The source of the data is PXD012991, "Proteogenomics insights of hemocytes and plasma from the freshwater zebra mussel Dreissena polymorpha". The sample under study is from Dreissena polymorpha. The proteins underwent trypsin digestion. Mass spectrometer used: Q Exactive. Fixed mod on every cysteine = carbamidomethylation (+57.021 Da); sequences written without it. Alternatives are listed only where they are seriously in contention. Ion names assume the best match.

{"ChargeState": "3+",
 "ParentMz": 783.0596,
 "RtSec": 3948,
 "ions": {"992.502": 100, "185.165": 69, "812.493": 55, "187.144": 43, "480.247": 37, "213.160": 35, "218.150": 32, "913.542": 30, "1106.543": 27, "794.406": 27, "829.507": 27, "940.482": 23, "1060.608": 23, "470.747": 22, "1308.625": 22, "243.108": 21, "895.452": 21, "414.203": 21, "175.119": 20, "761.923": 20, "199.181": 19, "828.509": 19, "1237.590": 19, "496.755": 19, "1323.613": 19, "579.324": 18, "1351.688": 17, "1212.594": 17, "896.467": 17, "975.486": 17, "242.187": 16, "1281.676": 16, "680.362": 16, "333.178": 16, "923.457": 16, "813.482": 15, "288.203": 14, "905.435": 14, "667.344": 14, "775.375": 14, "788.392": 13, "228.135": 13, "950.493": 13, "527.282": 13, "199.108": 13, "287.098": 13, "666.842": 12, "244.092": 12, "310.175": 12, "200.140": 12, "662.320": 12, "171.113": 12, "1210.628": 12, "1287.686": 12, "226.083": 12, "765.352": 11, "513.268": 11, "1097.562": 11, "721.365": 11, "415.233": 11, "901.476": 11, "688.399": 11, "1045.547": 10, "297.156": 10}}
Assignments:
171.113  VA internal
185.165  a2
199.108  PT internal
200.140  y2-H2O
213.160  b2
218.150  y2
228.135  QV internal
242.187  a3
243.108  NQ internal
244.092  GDA internal
333.178  y3
470.747  b9^2
480.247  y4
496.755  y9^2
513.268  PTNTV internal
527.282  b6
680.362  y6
794.406  y7
895.452  y8
923.457  b9-NH3
940.482  b9
975.486  y9-NH3
992.502  y9
1106.543  y10
1237.590  y11
1308.625  y12
Proposed peptide: LVGDAAK[+43.0058]NQVAMNPTNTVFDAK, probability 90%
Elemental formula: C100H163N29O34S
Monoisotopic mass: 2346.1638 Da
Precursor error: -2.9 ppm
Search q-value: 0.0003
Protein: Heat shock protein 70 (DPMN_076441, A0A9D3YM93)
Position in protein: 50-71
Organism: Dreissena polymorpha
Order not shown by the fragments: L1-V2, G3-A6, K7-Q9, T17-V18, A21-K22